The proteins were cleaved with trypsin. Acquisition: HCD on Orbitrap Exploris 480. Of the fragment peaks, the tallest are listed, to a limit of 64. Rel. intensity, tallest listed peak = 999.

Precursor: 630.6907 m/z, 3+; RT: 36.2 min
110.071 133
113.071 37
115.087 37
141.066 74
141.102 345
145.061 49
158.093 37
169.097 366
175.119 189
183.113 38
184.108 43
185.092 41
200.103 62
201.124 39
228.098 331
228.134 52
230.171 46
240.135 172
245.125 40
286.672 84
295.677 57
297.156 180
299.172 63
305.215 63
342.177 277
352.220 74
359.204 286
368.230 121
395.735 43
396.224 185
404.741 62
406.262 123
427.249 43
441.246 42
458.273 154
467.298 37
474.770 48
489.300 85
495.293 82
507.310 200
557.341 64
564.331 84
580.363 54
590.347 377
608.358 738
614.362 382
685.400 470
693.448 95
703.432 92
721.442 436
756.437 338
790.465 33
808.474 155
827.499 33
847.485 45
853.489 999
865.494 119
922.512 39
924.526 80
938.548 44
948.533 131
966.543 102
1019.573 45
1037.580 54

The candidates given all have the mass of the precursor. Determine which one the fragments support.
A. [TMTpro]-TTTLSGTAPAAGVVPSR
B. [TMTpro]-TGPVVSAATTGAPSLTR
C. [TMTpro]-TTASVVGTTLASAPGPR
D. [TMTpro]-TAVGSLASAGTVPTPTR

A = [TMTpro]-TTTLSGTAPAAGVVPSR.

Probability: 99%
Ions assigned: 175.119 = y1; 359.204 = y3; 458.273 = y4; 557.341 = y5; 614.362 = y6; 685.400 = y7; 756.437 = y8; 853.489 = y9; 427.249 = y9^2; 924.526 = y10; 406.262 = b1; 507.310 = b2; 608.358 = b3; 721.442 = b4; 808.474 = b5; 865.494 = b6; 966.543 = b7; 1037.580 = b8; 158.093 = y1-NH3; 245.125 = y2-NH3; 342.177 = y3-NH3; 441.246 = y4-NH3; 299.172 = y6-NH3^2; 489.300 = b2-H2O; 590.347 = b3-H2O; 703.432 = b4-H2O; 790.465 = b5-H2O; 847.485 = b6-H2O; 948.533 = b7-H2O; 1019.573 = b8-H2O; 580.363 = a3; 693.448 = a4; 938.548 = a7; 141.102 = internal AP-CO; 145.061 = internal SG; 169.097 = internal AP; 183.113 = internal LS-H2O; 185.092 = internal PS; 200.103 = internal AAG; 201.124 = internal LS; 228.134 = internal AGV; 240.135 = internal APA; 297.156 = internal PAAG; 396.224 = internal PAAGV; 495.293 = internal PAAGVV; 305.215 = whole tag